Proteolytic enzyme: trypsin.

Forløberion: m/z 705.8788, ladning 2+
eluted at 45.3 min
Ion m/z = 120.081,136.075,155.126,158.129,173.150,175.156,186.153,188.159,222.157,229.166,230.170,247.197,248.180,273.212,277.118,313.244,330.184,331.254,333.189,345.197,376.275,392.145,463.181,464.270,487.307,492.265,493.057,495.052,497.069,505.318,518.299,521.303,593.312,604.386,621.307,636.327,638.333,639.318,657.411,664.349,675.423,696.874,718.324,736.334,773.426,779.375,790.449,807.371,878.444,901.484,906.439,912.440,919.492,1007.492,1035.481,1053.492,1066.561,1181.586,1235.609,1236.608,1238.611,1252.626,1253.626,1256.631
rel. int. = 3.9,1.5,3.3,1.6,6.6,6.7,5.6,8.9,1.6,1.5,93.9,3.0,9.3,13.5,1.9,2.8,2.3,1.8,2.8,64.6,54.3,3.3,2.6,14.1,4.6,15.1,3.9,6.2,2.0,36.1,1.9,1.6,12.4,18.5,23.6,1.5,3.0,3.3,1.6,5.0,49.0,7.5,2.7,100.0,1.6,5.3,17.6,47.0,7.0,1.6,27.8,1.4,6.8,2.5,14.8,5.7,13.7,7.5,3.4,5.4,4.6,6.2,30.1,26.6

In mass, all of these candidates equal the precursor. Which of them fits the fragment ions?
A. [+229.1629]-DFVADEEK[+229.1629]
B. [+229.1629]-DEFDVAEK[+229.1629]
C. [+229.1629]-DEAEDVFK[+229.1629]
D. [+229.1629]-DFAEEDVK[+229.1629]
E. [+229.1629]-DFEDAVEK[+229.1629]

Answer: E

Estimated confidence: 99%
Fragment ions:
| m/z | ion |
|---|---|
| 736.334 | b4 |
| 230.170 | whole tag |
| 345.197 | b1 |
| 376.275 | y1 |
| 675.423 | y4 |
| 807.371 | b5 |
| 505.318 | y2 |
| 906.439 | b6 |
| 621.307 | b3 |
| 604.386 | y3 |
| 790.449 | y5 |
| 492.265 | b2 |
| 1035.481 | b7 |
| 464.270 | a2 |
| 1066.561 | y7 |
| 593.312 | a3 |
| 696.874 | precursor-H2O(2+) |
| 878.444 | a6 |
| 919.492 | y6 |
| 779.375 | a5 |
| 487.307 | y2-H2O |
| 120.081 | imm F |
| 392.145 | internal FED |
| 718.324 | b4-H2O |
| 463.181 | internal FEDA |
| 1007.492 | a7 |
| 277.118 | internal FE |
| 773.426 | y5-NH3 |
| 657.411 | y4-H2O |
| 901.484 | y6-H2O |